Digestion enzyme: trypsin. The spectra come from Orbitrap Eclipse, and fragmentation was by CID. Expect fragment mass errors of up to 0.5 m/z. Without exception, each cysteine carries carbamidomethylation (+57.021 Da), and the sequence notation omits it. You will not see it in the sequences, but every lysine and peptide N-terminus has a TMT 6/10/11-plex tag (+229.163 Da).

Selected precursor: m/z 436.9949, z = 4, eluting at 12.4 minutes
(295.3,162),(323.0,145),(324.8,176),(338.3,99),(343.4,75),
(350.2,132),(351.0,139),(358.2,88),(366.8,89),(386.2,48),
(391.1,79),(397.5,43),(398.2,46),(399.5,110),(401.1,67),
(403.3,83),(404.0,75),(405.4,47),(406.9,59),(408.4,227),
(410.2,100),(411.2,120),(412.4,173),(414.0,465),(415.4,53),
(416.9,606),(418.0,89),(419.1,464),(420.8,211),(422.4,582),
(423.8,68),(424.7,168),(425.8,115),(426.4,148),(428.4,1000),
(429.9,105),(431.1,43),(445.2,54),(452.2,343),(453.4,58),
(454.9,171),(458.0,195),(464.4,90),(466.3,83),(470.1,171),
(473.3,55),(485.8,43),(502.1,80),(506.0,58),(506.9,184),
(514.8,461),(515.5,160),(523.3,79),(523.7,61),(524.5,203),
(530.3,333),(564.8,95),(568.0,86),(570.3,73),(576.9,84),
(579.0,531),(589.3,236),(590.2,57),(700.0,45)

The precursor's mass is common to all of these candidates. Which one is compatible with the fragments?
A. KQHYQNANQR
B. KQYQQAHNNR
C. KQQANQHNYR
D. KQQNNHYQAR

C, which is KQQANQHNYR. b and y ions matched to peaks: 5 for A, 5 for B, 12 for C and 6 for D.

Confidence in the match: 99%
Assigned peaks: {"y2": 338.3, "b2 2+": 358.2, "b3 2+": 422.4, "y3": 452.2, "y3 isotope": 453.4, "b4 2+": 458.0, "b5 2+": 514.8, "b6 2+": 579.0, "y4": 589.3, "y4 isotope": 590.2}